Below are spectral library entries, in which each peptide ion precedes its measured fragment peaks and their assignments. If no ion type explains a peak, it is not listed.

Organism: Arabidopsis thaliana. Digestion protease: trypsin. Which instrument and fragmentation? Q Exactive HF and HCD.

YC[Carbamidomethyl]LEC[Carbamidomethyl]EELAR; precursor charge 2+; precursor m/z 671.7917
102.055 -> 28 Imm-E
136.076 -> 85 Imm-Y
175.119 -> 30 y(1)
246.155 -> 7 y(2)
296.105 -> 7 a(2)
324.101 -> 64 b(2)
590.255 -> 8 y(9)(2+)
617.328 -> 7 y(5)
777.355 -> 37 y(6)
906.401 -> 63 y(7)
1019.485 -> 100 y(8)
1179.504 -> 8 y(9)
Match confidence: secure, 99%

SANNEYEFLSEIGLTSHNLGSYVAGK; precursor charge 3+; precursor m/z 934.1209
120.081 -> 8 Imm-F
129.102 -> 29 y(1)-H2O
131.081 -> 47 a(2)
136.076 -> 12 Imm-Y
159.076 -> 40 b(2)
186.123 -> 11 y(2)-H2O
204.134 -> 37 y(2)
229.094 -> 58 int. NN
244.095 -> 12 int. NE
273.118 -> 11 b(3)
275.172 -> 84 y(3)
293.114 -> 13 int. EY
358.135 -> 39 int. NNE
370.135 -> 30 b(4)-NH3
374.242 -> 23 y(4)
387.163 -> 26 b(4)
407.153 -> 8 int. NEY
440.180 -> 22 int. YEF
498.195 -> 10 b(5)-H2O
499.179 -> 65 b(5)-NH3
516.201 -> 79 b(5)
537.301 -> 9 y(5)
662.239 -> 12 b(6)-NH3
681.354 -> 27 y(7)
702.368 -> 36 y(14)(2+)
758.909 -> 41 y(15)(2+)
794.441 -> 9 y(8)
823.436 -> 21 y(16)(2+)
866.946 -> 81 y(17)(2+)
908.475 -> 22 y(9)
923.490 -> 66 y(18)(2+)
997.024 -> 88 y(19)(2+)
1045.529 -> 11 y(10)
1052.543 -> 34 y(20)-H2O(2+)
1053.031 -> 22 y(20)-NH3(2+)
1061.544 -> 86 y(20)(2+)
1132.573 -> 24 y(11)
1143.078 -> 100 y(21)(2+)
1198.598 -> 9 y(22)-H2O(2+)
1207.611 -> 10 y(22)(2+)
1233.621 -> 36 y(12)
1264.607 -> 25 y(23)(2+)
1346.693 -> 10 y(13)
1403.726 -> 60 y(14)
Match confidence: secure, 99%

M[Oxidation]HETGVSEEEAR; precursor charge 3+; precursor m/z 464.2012
102.055 -> 23 Imm-E
104.052 -> 5 Imm-M
110.072 -> 12 Imm-H
175.119 -> 31 y(1)
189.087 -> 29 int. SE-CO
217.082 -> 33 int. SE
221.104 -> 8 b(2)-CH4SO
246.156 -> 49 y(2)
285.102 -> 33 b(2)
375.199 -> 39 y(3)
414.142 -> 20 b(3)
486.229 -> 8 y(4)-H2O
504.241 -> 100 y(4)
508.216 -> 9 b(5)-CH4SO
554.202 -> 13 b(5)-H2O
572.216 -> 43 b(5)
607.285 -> 8 b(6)-CH4SO
615.278 -> 9 y(5)-H2O
633.287 -> 39 y(5)
643.290 -> 12 a(6)
671.280 -> 21 b(6)
702.299 -> 7 y(6)-H2O
720.315 -> 83 y(6)
Match confidence: secure, 99%